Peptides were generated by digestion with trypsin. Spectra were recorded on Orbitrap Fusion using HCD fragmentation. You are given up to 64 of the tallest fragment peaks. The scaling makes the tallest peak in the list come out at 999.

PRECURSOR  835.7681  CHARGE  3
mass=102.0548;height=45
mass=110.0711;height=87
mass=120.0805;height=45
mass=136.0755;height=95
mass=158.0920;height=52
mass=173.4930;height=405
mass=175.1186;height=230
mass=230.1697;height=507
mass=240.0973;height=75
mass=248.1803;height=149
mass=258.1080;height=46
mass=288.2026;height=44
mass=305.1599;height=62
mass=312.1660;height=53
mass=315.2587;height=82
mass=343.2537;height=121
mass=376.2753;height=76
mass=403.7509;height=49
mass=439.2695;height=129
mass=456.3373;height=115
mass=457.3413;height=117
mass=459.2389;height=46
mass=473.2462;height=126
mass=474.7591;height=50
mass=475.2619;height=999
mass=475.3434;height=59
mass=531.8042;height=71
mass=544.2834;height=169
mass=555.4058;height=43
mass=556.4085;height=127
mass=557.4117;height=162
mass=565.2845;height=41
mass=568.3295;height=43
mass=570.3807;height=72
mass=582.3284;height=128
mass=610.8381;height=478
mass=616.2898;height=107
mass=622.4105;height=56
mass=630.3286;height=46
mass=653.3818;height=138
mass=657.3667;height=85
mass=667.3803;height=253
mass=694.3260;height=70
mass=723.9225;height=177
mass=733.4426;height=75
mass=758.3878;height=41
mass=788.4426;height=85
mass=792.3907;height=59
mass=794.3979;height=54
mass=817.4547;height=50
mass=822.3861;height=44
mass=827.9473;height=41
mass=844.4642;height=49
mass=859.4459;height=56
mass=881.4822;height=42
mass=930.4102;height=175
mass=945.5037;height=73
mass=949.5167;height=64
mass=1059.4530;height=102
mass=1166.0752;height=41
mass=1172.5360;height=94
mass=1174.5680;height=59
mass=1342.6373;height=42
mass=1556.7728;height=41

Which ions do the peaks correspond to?
| m/z | ion |
|---|---|
| 475.2619 | b4++ |
| 230.1697 | cleaved tag |
| 610.8381 | b7++ |
| 667.3803 | b8++ |
| 175.1186 | y1 |
| 723.9225 | b9++ |
| 930.4102 | y7 |
| 582.3284 | b6++ |
| 616.2898 | y4 |
| 1059.4530 | y8 |
| 136.0755 | imm Y |
| 1172.5360 | y9 |
| 788.4426 | b10++ |
| 240.0973 | QE-H2O internal |
| 945.5037 | b13++ |
| 531.8042 | b5++ |
| 949.5167 | b4 |
| 305.1599 | y2-NH3 |
| 158.0920 | y1-NH3 |
| 817.4547 | b3-NH3 |
| 258.1080 | QE internal |
| 120.0805 | imm F |
| 102.0548 | imm E |
| 1342.6373 | y11 |
| 1556.7728 | y13 |

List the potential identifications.
  (+229.16)-SK(+229.16)C(+57.02)DITGLLEGQEYMFR (0.99)

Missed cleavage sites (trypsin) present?
Count: 1. Location: after K2.

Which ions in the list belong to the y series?
y1, y4, y7, y8, y9, y11 and y13.

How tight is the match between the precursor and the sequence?
Expected m/z 835.7676; deviation +0.6 ppm.